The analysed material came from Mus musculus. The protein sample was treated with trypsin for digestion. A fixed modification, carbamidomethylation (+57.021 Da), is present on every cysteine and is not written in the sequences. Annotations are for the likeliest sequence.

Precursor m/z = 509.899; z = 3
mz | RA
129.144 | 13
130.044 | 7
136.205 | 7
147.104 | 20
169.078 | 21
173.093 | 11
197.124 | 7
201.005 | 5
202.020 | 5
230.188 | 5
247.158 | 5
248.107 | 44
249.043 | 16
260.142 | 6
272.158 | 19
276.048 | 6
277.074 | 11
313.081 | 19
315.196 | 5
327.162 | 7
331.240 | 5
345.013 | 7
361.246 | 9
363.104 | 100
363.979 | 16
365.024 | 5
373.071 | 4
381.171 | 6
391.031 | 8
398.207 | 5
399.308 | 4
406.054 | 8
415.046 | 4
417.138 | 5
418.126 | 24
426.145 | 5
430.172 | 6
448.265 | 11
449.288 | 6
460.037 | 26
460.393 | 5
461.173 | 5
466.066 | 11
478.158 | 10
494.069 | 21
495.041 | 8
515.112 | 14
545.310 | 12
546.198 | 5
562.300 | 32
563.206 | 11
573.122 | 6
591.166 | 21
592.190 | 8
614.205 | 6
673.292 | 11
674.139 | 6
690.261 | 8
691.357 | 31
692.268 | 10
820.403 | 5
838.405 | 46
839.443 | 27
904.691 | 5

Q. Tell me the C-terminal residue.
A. Lysine (K)

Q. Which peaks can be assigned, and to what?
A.
| m/z | ion |
|---|---|
| 361.25 | y3+ +ITK |
| 448.27 | y4+ +S |
| 562.30 | y5+ +N |
| 691.36 | y6+ +E |
| 838.41 | y7+ +F |
| 363.10 | b3+ +SCD |
| 591.17 | b5+ +MP |
| 690.26 | b6+ +V |
| 545.31 | y5-NH3+ |
| 820.40 | y7-H2O+ |

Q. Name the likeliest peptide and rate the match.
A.
1. SCDMPVFENSITK (confident)

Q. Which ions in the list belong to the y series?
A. y3, y4, y5, y6 and y7.